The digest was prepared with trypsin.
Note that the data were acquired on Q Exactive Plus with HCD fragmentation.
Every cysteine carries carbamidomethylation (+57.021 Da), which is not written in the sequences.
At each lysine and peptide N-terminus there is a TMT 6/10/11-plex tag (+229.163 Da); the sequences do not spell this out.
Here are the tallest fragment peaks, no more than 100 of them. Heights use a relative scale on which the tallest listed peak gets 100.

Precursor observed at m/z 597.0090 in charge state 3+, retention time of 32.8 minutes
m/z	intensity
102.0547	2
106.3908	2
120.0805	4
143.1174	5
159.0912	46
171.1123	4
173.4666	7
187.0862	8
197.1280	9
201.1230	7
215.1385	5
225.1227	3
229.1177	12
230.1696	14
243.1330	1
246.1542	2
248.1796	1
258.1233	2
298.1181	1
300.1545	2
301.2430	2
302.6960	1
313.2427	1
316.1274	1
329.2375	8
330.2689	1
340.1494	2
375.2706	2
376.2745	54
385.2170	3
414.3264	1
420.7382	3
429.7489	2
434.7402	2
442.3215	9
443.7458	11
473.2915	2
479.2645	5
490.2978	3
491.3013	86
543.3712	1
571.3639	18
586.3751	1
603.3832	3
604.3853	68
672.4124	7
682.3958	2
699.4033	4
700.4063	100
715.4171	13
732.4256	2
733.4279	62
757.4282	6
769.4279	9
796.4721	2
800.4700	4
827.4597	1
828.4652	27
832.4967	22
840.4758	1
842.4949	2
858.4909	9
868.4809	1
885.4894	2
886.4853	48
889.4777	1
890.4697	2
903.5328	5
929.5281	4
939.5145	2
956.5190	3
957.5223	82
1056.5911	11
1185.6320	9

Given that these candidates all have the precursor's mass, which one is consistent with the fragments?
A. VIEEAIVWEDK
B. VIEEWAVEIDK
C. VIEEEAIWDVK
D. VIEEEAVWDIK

VIEEWAVEIDK (B).

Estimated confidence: very high, 99%
Fragment matches: 102.05 immonium E; 143.12 internal AV-CO; 159.09 immonium W; 171.11 internal AV; 201.12 internal VE-CO; 215.14 internal IE-CO; 225.12 internal IE-H2O; 229.12 internal VE; 230.17 tag ion; 243.13 internal IE; 246.15 y2++; 258.12 internal WA; 298.12 internal EW-H2O; 300.15 internal AVE; 301.24 a1; 302.70 y3++; 316.13 internal EW; 329.24 b1; 376.27 y1; 414.33 a2; 442.32 b2; 473.29 y2-H2O; 491.30 y2; 543.37 a3; 571.36 b3; 586.38 y3-H2O; 604.39 y3; 672.41 a4; 682.40 b4-H2O; 700.41 b4; 715.42 y4-H2O; 733.43 y4; 832.50 y5; 858.49 a5; 868.48 b5-H2O; 886.49 b5; 903.53 y6; 929.53 a6; 939.51 b6-H2O; 957.52 b6; 1056.59 b7; 1185.63 b8